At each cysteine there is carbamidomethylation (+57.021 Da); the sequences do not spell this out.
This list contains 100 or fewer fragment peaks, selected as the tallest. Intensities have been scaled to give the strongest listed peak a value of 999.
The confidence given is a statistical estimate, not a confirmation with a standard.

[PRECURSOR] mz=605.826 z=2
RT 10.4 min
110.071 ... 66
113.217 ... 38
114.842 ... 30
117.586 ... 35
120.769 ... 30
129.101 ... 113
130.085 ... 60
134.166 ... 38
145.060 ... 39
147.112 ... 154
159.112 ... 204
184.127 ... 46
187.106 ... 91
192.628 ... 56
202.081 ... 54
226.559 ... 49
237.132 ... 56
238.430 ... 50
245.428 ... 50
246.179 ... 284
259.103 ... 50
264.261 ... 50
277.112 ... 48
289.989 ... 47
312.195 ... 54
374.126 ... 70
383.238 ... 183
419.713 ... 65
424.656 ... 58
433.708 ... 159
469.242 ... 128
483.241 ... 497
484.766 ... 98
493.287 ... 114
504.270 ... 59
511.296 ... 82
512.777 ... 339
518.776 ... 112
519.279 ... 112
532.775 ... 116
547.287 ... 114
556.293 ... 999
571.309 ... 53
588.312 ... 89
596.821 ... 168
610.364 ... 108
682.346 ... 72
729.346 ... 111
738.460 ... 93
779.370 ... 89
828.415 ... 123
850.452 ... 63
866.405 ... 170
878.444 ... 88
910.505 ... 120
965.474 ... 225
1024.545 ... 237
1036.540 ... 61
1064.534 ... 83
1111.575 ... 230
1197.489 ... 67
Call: VSGGGDKVQHVK
Match confidence: 99%
Chemical formula: C51H87N17O17
Theoretical neutral mass: 1209.6466 Da
Share of listed intensity explained: 70%
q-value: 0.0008
Protein match: Unconventional myosin-If (Myo1f, P70248)
Residues: 130-141
Observed mass: 1209.637 Da
Order not fixed by the main ion series: G5-D6
Labelled peaks: [(147.112, "y1"), (246.179, "y2"), (383.238, "y3"), (511.296, "y4"), (610.364, "y5"), (738.460, "y6"), (910.505, "y8"), (1024.545, "y10"), (512.777, "y10++"), (1111.575, "y11"), (556.293, "y11++"), (187.106, "b2"), (828.415, "b9"), (965.474, "b10"), (483.241, "b10++"), (1064.534, "b11"), (532.775, "b11++"), (129.101, "y1-H2O"), (130.085, "y1-NH3"), (493.287, "y4-H2O"), (547.287, "y11-H2O++"), (682.346, "b8-H2O"), (159.112, "a2"), (1036.540, "a11"), (596.821, "prec-H2O++"), (145.060, "int SG"), (202.081, "int SGG"), (237.132, "int HV"), (259.103, "int SGGG"), (110.071, "imm(H)")]

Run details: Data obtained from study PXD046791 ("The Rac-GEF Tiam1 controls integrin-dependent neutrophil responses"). Species: Mus musculus. The study asks how the Rac-GEF Tiam1 controls neutrophil adhesion, migration and effector responses. Proteins binding nucleotide-free GST-Rac1-G15A were pulled down from fMLP-stimulated wild type and Tiam1 knockout mouse neutrophils and identified by mass spectrometry. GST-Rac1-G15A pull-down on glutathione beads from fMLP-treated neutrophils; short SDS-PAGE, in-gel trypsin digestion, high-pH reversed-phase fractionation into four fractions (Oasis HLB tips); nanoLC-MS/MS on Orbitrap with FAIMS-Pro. Recorded for this sample: material: neutrophils; treatment: fMLP; bait GST-Rac1-G15A; extract: GST-Rac1-G15A pull-down, high-pH reversed-phase fractions. The peptides result from digestion with trypsin. Spectra were recorded on Orbitrap Fusion Lumos using HCD fragmentation.